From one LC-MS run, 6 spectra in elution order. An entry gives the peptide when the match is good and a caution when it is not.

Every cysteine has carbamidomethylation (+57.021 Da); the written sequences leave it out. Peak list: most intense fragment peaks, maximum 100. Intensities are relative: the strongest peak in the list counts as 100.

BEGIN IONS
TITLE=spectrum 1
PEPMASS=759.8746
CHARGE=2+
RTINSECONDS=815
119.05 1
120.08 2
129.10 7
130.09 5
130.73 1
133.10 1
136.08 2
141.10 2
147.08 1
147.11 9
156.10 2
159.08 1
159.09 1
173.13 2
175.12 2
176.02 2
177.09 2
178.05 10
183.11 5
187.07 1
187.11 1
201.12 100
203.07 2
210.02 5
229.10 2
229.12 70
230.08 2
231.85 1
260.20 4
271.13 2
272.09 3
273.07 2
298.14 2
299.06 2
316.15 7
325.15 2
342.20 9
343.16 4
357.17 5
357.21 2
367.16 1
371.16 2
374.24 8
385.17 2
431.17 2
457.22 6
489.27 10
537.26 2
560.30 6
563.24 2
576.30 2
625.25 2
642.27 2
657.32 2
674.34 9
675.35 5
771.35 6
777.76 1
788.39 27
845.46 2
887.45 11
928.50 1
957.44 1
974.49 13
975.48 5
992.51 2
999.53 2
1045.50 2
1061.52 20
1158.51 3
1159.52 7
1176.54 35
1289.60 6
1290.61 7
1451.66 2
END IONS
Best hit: DIIDSSVNNADNLK isolated at M+1, confident
Theoretical neutral mass: 1516.7369 Da
Measured neutral mass: 1517.735 Da (M+1 peak)
Fragment ions:
201.12 → a2
229.12 → b2
1176.54 → y11
788.39 → y7
1061.52 → y10
974.49 → y9
887.45 → y8
489.27 → y4
342.20 → b3
674.34 → y6
147.11 → y1
374.24 → y3
129.10 → y1-H2O
1159.52 → y11-NH3
316.15 → int. IDS
560.30 → y5
457.22 → b4
130.09 → y1-NH3
260.20 → y2
343.16 → int. DNL
357.21 → y3-NH3
657.32 → y6-NH3
298.14 → int. IDS-H2O
230.08 → int. DN
203.07 → int. DS
159.08 → int. AD-CO
187.07 → int. AD

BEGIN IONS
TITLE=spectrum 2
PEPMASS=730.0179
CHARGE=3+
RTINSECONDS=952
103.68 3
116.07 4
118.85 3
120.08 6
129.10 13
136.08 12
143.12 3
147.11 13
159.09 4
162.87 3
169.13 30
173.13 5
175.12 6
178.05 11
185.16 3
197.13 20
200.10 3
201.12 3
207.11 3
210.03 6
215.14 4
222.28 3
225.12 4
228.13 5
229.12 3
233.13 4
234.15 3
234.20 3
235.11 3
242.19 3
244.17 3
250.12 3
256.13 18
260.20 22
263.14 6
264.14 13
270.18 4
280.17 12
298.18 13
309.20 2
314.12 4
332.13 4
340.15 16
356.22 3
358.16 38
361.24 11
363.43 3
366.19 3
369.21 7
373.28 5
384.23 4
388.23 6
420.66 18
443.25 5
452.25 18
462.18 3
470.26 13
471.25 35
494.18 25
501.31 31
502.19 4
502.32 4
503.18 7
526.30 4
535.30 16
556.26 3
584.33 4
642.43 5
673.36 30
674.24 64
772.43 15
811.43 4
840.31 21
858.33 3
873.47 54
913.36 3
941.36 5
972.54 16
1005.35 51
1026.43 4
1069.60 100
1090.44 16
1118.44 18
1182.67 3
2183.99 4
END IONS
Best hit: DRDDGDPSM[Oxidation]IPVTVGDLGGVR isolated at M+1, confident
Theoretical neutral mass: 2186.0274 Da
Measured neutral mass: 2187.032 Da (M+1 peak)
Fragment ions:
1069.60 → y11
674.24 → b6
873.47 → y9
1005.35 → b9
501.31 → y5
169.13 → int. PV-CO
673.36 → y7
494.18 → b9-H2O²⁺
840.31 → b8-H2O
197.13 → int. PV
1118.44 → b10
420.66 → b8-H2O²⁺
535.30 → y11²⁺
972.54 → y10
1090.44 → a10
772.43 → y8
298.18 → int. PVT
280.17 → int. PVT-H2O
503.18 → b9²⁺
388.23 → y4
175.12 → y1
173.13 → int. VT-CO
941.36 → b9-CH4SO
228.13 → int. LGG
502.19 → b4
314.12 → int. PSM[Oxidation]-H2O
332.13 → int. PSM[Oxidation]
526.30 → y11-H2O²⁺
1182.67 → y12
229.12 → int. DL
858.33 → b8
201.12 → int. VT

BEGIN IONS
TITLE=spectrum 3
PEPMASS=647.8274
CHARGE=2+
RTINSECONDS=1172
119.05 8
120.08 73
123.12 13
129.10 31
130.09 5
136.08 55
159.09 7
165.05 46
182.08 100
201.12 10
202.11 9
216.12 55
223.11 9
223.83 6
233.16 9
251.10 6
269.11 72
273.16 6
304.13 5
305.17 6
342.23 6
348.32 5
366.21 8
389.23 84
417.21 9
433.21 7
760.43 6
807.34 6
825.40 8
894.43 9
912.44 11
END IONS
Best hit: KSFSLFDSLSY isolated at M+1, likely
Measured neutral mass: 1293.640 Da (M+1 peak)
Fragment ions:
182.08 → y1
120.08 → imm F
269.11 → y2
136.08 → imm Y
912.44 → b8
201.12 → int. SL
894.43 → b8-H2O
825.40 → b7
433.21 → b4-NH3
251.10 → y2-H2O

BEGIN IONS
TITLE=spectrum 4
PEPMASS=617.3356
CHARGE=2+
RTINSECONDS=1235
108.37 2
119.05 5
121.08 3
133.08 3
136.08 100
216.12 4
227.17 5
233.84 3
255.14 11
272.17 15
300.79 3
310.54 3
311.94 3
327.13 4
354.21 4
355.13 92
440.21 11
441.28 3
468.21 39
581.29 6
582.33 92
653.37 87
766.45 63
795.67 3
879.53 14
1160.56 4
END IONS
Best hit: [Formyl]-YYLLAPNVPR, probable
Theoretical neutral mass: 1232.6554 Da
Measured neutral mass: 1232.657 Da
Fragment ions:
136.08 → imm Y
582.33 → y5
355.13 → b2
653.37 → y6
766.45 → y7
468.21 → b3
272.17 → y2
879.53 → y8
440.21 → a3
255.14 → y2-NH3
581.29 → b4
227.17 → int. LL
327.13 → a2
354.21 → y3-NH3

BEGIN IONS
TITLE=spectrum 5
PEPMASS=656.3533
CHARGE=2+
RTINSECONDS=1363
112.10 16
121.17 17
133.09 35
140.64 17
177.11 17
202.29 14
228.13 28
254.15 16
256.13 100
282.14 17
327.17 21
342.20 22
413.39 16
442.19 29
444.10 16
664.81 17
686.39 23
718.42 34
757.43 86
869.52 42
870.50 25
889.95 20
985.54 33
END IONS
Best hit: [Formyl]-GGLADLANAVINR, possible
Measured neutral mass: 1310.692 Da
Fragment ions:
256.13 → b3
757.43 → y7
985.54 → y9
442.19 → b5
228.13 → a3
870.50 → y8
686.39 → y6
327.17 → b4

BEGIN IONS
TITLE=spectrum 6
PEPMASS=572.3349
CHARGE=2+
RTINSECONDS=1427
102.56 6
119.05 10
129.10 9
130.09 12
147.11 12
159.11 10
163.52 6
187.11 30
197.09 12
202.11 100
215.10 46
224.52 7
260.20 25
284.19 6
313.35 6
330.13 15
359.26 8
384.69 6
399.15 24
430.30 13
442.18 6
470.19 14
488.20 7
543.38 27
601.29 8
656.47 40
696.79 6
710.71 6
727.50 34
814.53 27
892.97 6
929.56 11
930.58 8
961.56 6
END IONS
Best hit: [Formyl]-SVDSAILAVLK, probable
Theoretical neutral mass: 1142.6547 Da
Measured neutral mass: 1142.655 Da
Fragment ions:
215.10 → b2
656.47 → y6
727.50 → y7
187.11 → a2
814.53 → y8
543.38 → y5
260.20 → y2
399.15 → b4-H2O
330.13 → b3
470.19 → b5-H2O
430.30 → y4
130.09 → y1-NH3
147.11 → y1
197.09 → b2-H2O
929.56 → y9
129.10 → y1-H2O
601.29 → b6
359.26 → y3
488.20 → b5
284.19 → int. LAV

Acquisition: The study covers Dictyostelium discoideum and Salmonella enterica subsp. enterica serovar Typhimurium str. 14028S. Sample details: fraction: gel slice 1. Proteolysis was carried out with trypsin. Run on Q Exactive, fragmented with HCD.